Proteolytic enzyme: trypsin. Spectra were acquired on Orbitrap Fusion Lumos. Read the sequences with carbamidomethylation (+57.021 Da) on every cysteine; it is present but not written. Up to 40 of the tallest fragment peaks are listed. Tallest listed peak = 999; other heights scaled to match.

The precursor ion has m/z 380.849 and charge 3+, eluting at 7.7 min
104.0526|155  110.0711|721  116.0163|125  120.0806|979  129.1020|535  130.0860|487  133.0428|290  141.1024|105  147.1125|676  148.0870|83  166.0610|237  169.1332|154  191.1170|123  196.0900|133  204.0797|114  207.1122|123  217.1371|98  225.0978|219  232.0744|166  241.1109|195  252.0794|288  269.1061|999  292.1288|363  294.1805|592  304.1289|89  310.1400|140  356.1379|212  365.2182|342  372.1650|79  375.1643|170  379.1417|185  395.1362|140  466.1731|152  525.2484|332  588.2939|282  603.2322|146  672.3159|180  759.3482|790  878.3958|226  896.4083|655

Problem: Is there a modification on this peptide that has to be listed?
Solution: No, nothing to report.

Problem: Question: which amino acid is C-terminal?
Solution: It is lysine (K).

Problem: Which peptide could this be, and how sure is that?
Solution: LMHSFCAFK
Certainty: 99%
Close rivals: none in contention

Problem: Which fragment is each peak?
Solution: 147.11: y1; 294.18: y2; 365.22: y3; 525.25: y4; 672.32: y5; 759.35: y6; 896.41: y7; 129.10: y1-18; 130.09: y1-17; 878.40: y7-18; 217.14: a2; 204.08: internal-CA-28; 225.10: internal-HS; 232.07: internal-CA; 241.11: internal-MH-28; 269.11: internal-MH; 356.14: internal-MHS; 372.17: internal-HSF; 379.14: internal-FCA; 395.14: internal-SFC; 466.17: internal-SFCA; 104.05: imm(M); 110.07: imm(H); 120.08: imm(F); 133.04: imm(C(cam))

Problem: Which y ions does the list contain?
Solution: y1, y2, y3, y4, y5, y6 and y7.

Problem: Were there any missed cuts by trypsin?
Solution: No, none.

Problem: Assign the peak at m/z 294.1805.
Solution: m/z 294.1805 is identified as y2, representing the last 2 residues (FK), charge 1+.